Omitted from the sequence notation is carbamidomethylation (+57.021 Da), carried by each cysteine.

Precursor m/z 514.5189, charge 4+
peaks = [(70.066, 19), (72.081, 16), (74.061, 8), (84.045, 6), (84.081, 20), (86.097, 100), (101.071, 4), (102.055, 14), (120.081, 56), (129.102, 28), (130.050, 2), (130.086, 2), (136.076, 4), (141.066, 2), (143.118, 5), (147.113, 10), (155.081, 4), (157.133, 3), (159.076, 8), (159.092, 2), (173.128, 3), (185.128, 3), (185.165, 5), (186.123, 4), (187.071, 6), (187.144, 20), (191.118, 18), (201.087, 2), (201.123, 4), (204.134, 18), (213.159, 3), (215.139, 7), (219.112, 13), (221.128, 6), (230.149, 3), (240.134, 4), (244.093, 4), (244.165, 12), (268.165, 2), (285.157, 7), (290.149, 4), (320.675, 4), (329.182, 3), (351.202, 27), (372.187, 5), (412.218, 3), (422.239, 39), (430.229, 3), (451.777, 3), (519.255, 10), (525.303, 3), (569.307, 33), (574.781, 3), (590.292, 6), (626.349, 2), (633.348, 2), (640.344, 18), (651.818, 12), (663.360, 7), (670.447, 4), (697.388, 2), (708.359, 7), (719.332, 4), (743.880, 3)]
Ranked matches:
1. KQDFAEATKEPGLAFAFGK, firm, 99%
Theoretical neutral mass: 2054.0473 Da
Precursor mass error: -0.4 ppm
Share of listed intensity explained: 81%
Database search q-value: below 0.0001
Organism: Cryptococcus neoformans
Neutral mass: 2054.046 Da
Residues whose order the peaks leave open: K1-D3, T8-E10, P11-G12
Fragment ions:
m/z 86.10: imm(L/I)
m/z 120.08: b(2)-18^2+
m/z 422.24: y(4)
m/z 569.31: y(5)
m/z 129.10: y(1)-18
m/z 351.20: y(3)
m/z 84.08: imm(K-17)
m/z 70.07: imm(P)
m/z 191.12: internal-FA-28
m/z 640.34: y(6)
m/z 204.13: y(2)
m/z 102.06: imm(E)
m/z 219.11: internal-FA
m/z 651.82: b(12)^2+
m/z 519.26: b(4)
m/z 147.11: y(1)
m/z 74.06: y(1)^2+
m/z 708.36: b(13)^2+
m/z 285.16: y(5)^2+
m/z 590.29: b(5)
m/z 84.05: imm(E-18)
m/z 372.19: b(3)
m/z 155.08: internal-PG
m/z 719.33: b(6)
m/z 320.68: y(6)^2+
m/z 101.07: imm(Q)
m/z 244.09: internal-QD
m/z 290.15: internal-AFA
m/z 186.12: y(2)-18
m/z 240.13: b(2)-17
m/z 412.22: internal-KEPG
m/z 157.13: internal-LA-28
m/z 430.23: internal-EATK
m/z 230.15: internal-TK
m/z 185.13: internal-LA
m/z 574.78: b(10)^2+
m/z 743.88: b(14)^2+
m/z 130.09: y(1)-17
m/z 633.35: y(12)^2+
m/z 268.17: internal-PGL
m/z 201.09: internal-AE

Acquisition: The sample comes from Cryptococcus neoformans VNI. Sample conditions: strain: clinical isolate 2807 (VNI); material: cytoplasmic protein extract of yeast cells; medium: minimal medium. Digested with trypsin. MS used: Q Exactive HF.